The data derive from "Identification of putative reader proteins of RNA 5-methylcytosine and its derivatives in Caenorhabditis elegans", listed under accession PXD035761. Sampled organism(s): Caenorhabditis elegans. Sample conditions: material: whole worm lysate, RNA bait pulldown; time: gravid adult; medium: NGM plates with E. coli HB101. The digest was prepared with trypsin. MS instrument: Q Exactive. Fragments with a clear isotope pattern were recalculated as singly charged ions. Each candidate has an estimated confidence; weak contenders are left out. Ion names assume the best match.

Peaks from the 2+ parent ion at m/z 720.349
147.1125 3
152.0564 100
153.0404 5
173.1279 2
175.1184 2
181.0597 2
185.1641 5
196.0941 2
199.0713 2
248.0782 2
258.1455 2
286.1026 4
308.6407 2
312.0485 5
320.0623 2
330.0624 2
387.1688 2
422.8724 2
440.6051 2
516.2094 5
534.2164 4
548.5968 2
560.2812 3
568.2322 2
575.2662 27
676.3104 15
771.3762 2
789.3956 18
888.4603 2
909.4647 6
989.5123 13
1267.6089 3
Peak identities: 147.11 = y1, 575.27 = y5, 676.31 = y6, 789.40 = y7, 888.46 = y8, 989.51 = y9, 258.15 = y2-H2O, 560.28 = y10-NH3++, 199.07 = b2-H2O, 286.10 = b3-H2O, 534.22 = b5-H2O
Candidate: ESSFTVLTPSDEK (confidence 99%)
Modified residues: none
Molecular formula: C62H98N14O25
Calculated mass: 1438.6828 Da
Explained intensity: 38%
Backbone bonds with an ion: 6 of 12
Organism: Caenorhabditis elegans
Order not fixed by the main ion series: E1-F4, P9-E12